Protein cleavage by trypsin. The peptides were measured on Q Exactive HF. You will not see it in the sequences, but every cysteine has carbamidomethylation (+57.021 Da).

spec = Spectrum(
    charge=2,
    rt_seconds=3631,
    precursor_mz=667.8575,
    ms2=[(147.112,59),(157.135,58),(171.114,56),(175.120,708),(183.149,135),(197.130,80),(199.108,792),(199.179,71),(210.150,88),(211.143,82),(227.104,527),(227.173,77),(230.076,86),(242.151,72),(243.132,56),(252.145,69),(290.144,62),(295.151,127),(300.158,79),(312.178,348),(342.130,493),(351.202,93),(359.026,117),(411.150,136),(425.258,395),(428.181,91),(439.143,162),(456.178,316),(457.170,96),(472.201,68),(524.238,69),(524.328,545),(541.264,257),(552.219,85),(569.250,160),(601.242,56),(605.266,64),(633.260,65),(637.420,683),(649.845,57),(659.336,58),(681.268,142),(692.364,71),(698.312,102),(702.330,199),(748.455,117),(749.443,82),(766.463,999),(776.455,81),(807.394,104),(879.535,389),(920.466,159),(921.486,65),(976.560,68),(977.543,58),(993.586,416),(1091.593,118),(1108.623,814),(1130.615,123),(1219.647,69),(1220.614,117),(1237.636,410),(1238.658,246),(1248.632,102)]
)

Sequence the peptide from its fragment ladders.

For the precursor at m/z 667.8575 in charge state 2+, the neutral mass is 1333.700 Da.

The y series is read from the C-terminus and starts from water plus a proton (19.018):
y1 175.120: +156.102 = R
y2 312.178: +137.058 = H
y3 425.258: +113.080 = L/I
y4 524.328: +99.070 = V
y5 637.420: +113.092 = L/I
y6 766.463: +129.043 = E
y7 879.535: +113.072 = L/I
y8 993.586: +114.051 = N
y9 1108.623: +115.037 = D
MH+ minus the last y ion: 226.08 = possibly E + P (order not shown)

b ladder from the N-terminus, baseline proton = 1.007:
b2 227.104: +226.097 = possibly E + P (order not shown)
b3 342.130: +115.026 = D
b4 456.178: +114.048 = N
b5 569.250: +113.072 = L/I
b6 698.312: +129.062 = E

The steps fix (226.097 Da)DNLELVLHR, where a mass stands for residues that they leave open. Leu and Ile weigh the same, so both are written L.

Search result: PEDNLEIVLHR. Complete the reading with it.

226.097: PE, 226.095 by calculation
The whole peptide comes to 1333.699 Da, against 1333.700 measured.

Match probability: 0.99
Peak identities:
- y1, 175.120
- a2, 199.108
- b2, 227.104
- int DN, 230.076
- int LE, 243.132
- y2-NH3, 295.151
- y2, 312.178
- b3, 342.130
- y3, 425.258
- a4, 428.181
- b4-NH3, 439.143
- b4, 456.178
- int EDNL, 472.201
- y4, 524.328
- a5, 541.264
- b5-NH3, 552.219
- b5, 569.250
- y5, 637.420
- precursor-NH3²⁺, 659.336
- b6-NH3, 681.268
- b6, 698.312
- y6-H2O, 748.455
- y6-NH3, 749.443
- y6, 766.463
- y7, 879.535
- y8-NH3, 976.560
- y8, 993.586
- y9-NH3, 1091.593
- y9, 1108.623
- y10-H2O, 1219.647
- y10-NH3, 1220.614
- y10, 1237.636